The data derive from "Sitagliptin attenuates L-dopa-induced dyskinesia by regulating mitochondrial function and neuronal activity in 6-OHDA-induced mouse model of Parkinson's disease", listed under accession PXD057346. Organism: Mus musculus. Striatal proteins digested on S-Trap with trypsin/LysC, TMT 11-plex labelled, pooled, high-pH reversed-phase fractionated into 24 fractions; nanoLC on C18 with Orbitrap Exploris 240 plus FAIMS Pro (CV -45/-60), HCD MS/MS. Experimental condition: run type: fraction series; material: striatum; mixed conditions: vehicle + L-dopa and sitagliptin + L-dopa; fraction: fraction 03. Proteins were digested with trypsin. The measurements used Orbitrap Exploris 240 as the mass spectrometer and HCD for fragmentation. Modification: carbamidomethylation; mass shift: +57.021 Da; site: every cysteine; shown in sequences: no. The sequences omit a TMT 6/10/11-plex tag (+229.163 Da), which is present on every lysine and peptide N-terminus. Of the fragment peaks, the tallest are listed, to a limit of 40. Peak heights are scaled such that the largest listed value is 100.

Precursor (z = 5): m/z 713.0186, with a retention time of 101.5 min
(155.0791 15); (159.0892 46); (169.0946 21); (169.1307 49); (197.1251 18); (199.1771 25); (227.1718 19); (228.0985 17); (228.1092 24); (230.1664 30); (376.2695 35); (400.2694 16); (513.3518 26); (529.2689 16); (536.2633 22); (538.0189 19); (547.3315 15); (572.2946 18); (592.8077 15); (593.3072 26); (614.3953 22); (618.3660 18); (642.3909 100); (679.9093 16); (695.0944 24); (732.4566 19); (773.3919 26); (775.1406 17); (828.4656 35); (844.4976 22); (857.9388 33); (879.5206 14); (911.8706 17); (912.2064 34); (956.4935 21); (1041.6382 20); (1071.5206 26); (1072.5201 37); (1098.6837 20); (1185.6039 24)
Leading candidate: VAIEWPGANAQLLEIDQKRPLASIIK - 90%
Formula: C155[13C]12H277N38[15N]3O43; Precursor error: -13.9 ppm; Share of listed intensity explained: 44%; Bonds covered: 10 of 25; Source protein: Engulfment and cell motility protein 2 (Elmo2, Q8BHL5); Organism: Mus musculus; Neutral mass: 3560.057 Da
Matched peaks: [(159.0892, "imm(W)"), (230.1664, "cleaved tag"), (376.2695, "y1+"), (400.2694, "b2+"), (513.3518, "b3+"), (538.0189, "y10+++"), (614.3953, "a4+"), (642.3909, "b4+"), (732.4566, "y15+++"), (775.1406, "y16+++"), (828.4656, "b5+"), (879.5206, "y20+++"), (911.8706, "y21+++"), (912.2064, "y21+++ isotope"), (1041.6382, "y14++")]